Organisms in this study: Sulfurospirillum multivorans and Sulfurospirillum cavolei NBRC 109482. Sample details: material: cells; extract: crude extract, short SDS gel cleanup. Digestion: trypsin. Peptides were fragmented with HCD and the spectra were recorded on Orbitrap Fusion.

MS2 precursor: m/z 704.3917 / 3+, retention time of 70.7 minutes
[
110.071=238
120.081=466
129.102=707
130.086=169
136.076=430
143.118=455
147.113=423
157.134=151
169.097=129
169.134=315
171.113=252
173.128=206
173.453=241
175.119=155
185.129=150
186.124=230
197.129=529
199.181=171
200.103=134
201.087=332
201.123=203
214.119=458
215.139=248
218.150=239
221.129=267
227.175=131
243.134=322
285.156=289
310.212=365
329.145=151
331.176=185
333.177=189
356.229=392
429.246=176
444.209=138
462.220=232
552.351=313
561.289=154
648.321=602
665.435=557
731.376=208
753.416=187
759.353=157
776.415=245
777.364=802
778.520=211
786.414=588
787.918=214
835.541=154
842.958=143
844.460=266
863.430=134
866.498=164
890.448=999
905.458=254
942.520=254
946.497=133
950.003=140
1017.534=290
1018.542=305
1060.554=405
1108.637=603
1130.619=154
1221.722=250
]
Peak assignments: 147.113 (y(1) +K); 218.150 (y(2) +A); 333.177 (y(3) +D); 462.220 (y(4) +E); 561.289 (y(5) +V); 648.321 (y(6) +S); 777.364 (y(7) +E); 890.448 (y(8) +L); 1060.554 (y(10) +GI); 356.229 (b(4)); 552.351 (b(6) +PV); 665.435 (b(7) +I); 778.520 (b(8) +L); 835.541 (b(9) +G); 1108.637 (b(12) +SEG); 1221.722 (b(13) +I); 129.102 (y(1)-H2O); 130.086 (y(1)-NH3); 201.123 (y(2)-NH3); 444.209 (y(4)-H2O); 759.353 (y(7)-H2O); 120.081 (b(3)-H2O++); 143.118 (internal LG-CO); 169.134 (internal VP-CO); 171.113 (internal LG); 197.129 (internal VP); 199.181 (internal IL-CO); 215.139 (internal LE-CO); 227.175 (internal IL); 243.134 (internal LE); 310.212 (internal PVI)
Likeliest peptide: KAGVPVILGSEGILESVEDAK (99%)
Modifications: none | Theoretical neutral mass: 2110.1522 Da | Error: +0.5 ppm | Matched intensity: 59% | Cleavages seen: 15 of 20 | Order not fixed by the main ion series: K1-V4, P5-V6, S10-E11